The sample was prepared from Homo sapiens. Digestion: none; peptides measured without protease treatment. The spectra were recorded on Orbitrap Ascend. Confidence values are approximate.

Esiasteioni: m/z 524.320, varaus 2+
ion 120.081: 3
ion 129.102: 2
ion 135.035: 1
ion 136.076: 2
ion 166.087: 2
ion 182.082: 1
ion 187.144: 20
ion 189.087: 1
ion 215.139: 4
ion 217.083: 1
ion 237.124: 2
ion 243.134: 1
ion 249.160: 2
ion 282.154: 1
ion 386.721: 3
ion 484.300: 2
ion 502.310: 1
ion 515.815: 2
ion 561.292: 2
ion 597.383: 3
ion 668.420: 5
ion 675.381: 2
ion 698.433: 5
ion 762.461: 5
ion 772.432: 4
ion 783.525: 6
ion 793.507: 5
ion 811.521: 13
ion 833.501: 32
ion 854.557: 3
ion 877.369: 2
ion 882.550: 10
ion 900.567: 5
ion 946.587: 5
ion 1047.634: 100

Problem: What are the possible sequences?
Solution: TLAQRKIAF 0.99

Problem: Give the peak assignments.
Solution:
m/z 166.087: y1
m/z 237.124: y2
m/z 762.461: y6
m/z 833.501: y7
m/z 946.587: y8
m/z 215.139: b2
m/z 698.433: b6
m/z 811.521: b7
m/z 882.550: b8
m/z 793.507: b7-18
m/z 187.144: a2
m/z 783.525: a7
m/z 854.557: a8
m/z 1047.634: prec
m/z 484.300: int. AQRK
m/z 120.081: F immonium